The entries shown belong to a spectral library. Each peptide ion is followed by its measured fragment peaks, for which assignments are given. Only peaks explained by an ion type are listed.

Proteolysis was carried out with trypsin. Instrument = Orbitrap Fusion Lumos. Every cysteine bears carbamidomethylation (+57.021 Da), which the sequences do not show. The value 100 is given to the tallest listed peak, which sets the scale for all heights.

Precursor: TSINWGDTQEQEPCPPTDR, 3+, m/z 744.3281
161.092 / 2 "a2"
175.118 / 10 "y1"
189.087 / 3 "b2"
228.134 / 2 "int(IN)"
230.096 / 7 "int(PC-CO)"
258.090 / 5 "int(PC)"
284.160 / 4 "b3-H2O"
301.130 / 3 "int(NW)"
411.187 / 4 "int(PPTD)"
416.214 / 4 "b4"
471.214 / 2 "y4-NH3"
473.181 / 2 "int(NWGD)"
488.247 / 11 "y4"
567.284 / 3 "y5-H2O"
568.276 / 10 "y5-NH3"
585.300 / 60 "y5"
602.293 / 4 "b5"
825.363 / 2 "y7-NH3"
842.385 / 100 "y7"
953.414 / 4 "y8-H2O"
971.428 / 11 "y8"
1082.466 / 4 "y9-NH3"
1099.486 / 6 "y9"
1228.527 / 3 "y10"
Est. probability: 99%

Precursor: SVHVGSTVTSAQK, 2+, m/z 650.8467
129.102 / 55 "y1-H2O"
130.086 / 14 "y1-NH3"
147.112 / 28 "y1"
159.112 / 11 "a2"
258.145 / 27 "y2-NH3"
306.155 / 33 "b3-H2O"
324.166 / 81 "b3"
346.207 / 10 "y3"
423.229 / 20 "b4"
433.240 / 11 "y4"
534.284 / 16 "y5"
878.453 / 100 "y9"
977.519 / 53 "y10"
1114.569 / 56 "y11"
Est. probability: 99%